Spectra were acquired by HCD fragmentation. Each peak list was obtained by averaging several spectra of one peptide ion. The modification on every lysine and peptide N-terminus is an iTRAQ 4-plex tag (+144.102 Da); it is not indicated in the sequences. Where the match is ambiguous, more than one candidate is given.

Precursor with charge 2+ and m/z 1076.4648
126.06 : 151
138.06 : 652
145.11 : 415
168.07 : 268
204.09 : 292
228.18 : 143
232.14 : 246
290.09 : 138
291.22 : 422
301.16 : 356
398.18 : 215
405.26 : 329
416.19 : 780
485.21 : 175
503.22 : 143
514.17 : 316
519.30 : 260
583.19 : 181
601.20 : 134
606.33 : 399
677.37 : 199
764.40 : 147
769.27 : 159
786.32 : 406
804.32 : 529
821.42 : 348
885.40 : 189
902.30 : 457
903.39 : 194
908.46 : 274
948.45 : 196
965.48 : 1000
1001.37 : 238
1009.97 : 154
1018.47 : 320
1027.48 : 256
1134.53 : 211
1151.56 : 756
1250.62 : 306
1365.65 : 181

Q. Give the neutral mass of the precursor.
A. Result 2150.915 Da; calc: (m/z − 1.00728) × 2.

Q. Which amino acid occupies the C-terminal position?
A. Lysine, symbol K.

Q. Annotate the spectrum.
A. 291.22 [y1 +K]; 405.26 [y2 +N]; 519.30 [y3 +N]; 606.33 [y4 +S]; 677.37 [y5 +A]; 764.40 [y6 +S]; 821.42 [y7 +G]; 908.46 [y8 +S]; 965.48 [y9 +G]; 1151.56 [y10 +W]; 1250.62 [y11 +V]; 1365.65 [y12 +D]; 232.14 [b1 +S]; 514.17 [b3 +S[+79.9663]D]; 601.20 [b4 +S]; 902.30 [b6 +WD]; 1001.37 [b7 +V]; 948.45 [y9-NH3]; 1134.53 [y10-NH3]; 301.16 [b2-H3PO4]; 416.19 [b3-H3PO4]; 503.22 [b4-H3PO4]; 583.19 [b4-H2O]; 769.27 [b5-H2O]; 804.32 [b6-H3PO4]; 903.39 [b7-H3PO4]; 1027.48 [p-H3PO4++]; 145.11 [whole tag]

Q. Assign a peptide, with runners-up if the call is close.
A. SS[+79.9663]DSWDVWGSGSASNNK (95%)

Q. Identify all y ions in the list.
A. y1, y2, y3, y4, y5, y6, y7, y8, y9, y10, y11 and y12.

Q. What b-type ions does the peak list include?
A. b1, b3, b4, b6 and b7.

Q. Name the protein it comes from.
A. ADP-ribosylation factor GTPase-activating protein 1 (Arfgap1, Q9EPJ9), residues 359 to 375.